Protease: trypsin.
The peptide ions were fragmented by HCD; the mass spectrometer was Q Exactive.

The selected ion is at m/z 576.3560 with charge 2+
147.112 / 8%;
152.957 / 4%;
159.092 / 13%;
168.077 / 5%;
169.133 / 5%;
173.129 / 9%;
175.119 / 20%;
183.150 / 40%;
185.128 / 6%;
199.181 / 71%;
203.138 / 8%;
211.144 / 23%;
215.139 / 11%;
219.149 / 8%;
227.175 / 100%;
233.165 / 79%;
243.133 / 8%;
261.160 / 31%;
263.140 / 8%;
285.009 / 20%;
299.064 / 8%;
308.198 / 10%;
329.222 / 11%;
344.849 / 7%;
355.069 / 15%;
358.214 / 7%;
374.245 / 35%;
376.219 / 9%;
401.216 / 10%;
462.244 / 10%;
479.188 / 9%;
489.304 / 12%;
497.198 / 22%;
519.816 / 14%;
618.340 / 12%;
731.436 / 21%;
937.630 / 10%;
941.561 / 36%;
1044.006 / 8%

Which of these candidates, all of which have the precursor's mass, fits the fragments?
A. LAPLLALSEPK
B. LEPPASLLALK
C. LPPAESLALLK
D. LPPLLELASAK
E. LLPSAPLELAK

LPPLLELASAK, listed as D. In terms of matched b and y ions, the counts are 3 for A, 3 for B, 5 for C, 9 for D and 3 for E.

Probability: 99%
Annotation:
147.112	y1
376.219	y4
489.304	y5
618.340	y6
731.436	y7
941.561	y9
519.816	y10^2+
211.144	b2
308.198	b3
358.214	y4-H2O
183.150	a2